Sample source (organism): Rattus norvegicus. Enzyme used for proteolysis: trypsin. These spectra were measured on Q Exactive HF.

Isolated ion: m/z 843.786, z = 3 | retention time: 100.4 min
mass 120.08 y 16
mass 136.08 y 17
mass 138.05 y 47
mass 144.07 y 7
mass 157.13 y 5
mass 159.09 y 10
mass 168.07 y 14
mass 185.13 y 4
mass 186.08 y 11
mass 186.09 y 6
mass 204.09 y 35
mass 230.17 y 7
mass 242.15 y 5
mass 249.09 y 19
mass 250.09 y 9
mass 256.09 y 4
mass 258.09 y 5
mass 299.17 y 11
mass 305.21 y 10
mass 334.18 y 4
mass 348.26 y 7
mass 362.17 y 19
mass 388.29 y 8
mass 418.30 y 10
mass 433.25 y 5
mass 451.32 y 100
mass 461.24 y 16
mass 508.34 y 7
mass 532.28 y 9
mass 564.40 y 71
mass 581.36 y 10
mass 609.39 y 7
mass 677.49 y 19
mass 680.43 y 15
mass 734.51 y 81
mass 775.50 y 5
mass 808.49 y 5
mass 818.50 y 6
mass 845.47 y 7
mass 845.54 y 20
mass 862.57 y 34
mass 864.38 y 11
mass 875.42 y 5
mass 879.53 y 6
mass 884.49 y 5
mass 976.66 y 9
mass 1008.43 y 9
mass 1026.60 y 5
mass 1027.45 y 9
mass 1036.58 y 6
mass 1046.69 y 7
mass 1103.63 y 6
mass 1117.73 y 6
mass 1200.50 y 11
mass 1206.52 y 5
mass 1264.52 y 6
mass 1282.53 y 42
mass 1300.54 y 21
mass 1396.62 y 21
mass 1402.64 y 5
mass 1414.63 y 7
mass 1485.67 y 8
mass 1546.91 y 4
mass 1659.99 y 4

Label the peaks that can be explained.
451.32 [y1], 564.40 [y2], 677.49 [y3], 734.51 [y4], 862.57 [y5], 1046.69 [y7], 1117.73 [y8], 249.09 [b2], 362.17 [b3], 461.24 [b4], 532.28 [b5], 845.54 [y5-NH3], 1008.43 [b9-H2O], 334.18 [a3], 433.25 [a4], 157.13 [internal-LA-CO], 185.13 [internal-LA], 186.09 [internal-QG], 242.15 [internal-IQ], 299.17 [internal-IQG], 136.08 [imm. Y], 305.21 [whole tag]

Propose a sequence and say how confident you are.
1. M(+15.99)TLVASEDYGDTLAAIQGLLK(+304.21) | 99%